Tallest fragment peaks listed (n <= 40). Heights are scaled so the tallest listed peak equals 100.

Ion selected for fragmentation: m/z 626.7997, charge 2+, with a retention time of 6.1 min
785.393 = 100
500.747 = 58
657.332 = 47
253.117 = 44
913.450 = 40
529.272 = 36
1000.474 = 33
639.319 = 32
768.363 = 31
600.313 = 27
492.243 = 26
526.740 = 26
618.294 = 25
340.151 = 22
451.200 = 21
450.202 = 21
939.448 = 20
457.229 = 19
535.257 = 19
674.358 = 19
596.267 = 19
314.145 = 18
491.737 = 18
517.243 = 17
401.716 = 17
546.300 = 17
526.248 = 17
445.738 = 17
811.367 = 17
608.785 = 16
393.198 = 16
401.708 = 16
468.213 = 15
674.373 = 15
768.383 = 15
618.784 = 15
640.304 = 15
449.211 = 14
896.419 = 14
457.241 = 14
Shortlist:
1. GQQKSQQQSSF, 0.99
PTMs: none | Formula: C51H81N17O20 | Precursor mass error: +0.4 ppm | Residues the ladder does not order: G1-Q3, S10-F11
What each peak is: [(253.12, "y(2)"), (314.15, "b(3)"), (340.15, "y(3)"), (393.20, "b(7)(2+)"), (450.20, "y(4)-H2O"), (457.23, "b(8)(2+)"), (468.21, "y(4)"), (491.74, "b(9)-H2O(2+)"), (500.75, "b(9)(2+)"), (529.27, "b(5)"), (535.26, "b(10)-H2O(2+)"), (596.27, "y(5)"), (618.29, "precursor-NH3(2+)"), (639.32, "b(6)-H2O"), (640.30, "b(6)-NH3"), (657.33, "b(6)"), (768.36, "b(7)-NH3"), (785.39, "b(7)"), (811.37, "y(7)"), (896.42, "b(8)-NH3"), (913.45, "b(8)"), (939.45, "y(8)"), (1000.47, "b(9)")]

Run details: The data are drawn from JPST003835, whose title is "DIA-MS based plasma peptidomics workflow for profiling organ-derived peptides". Organism of origin: Mus musculus. Conditions of this sample: material: muscle; extract: endogenous peptide extract. Protease: none. MS instrument: timsTOF HT.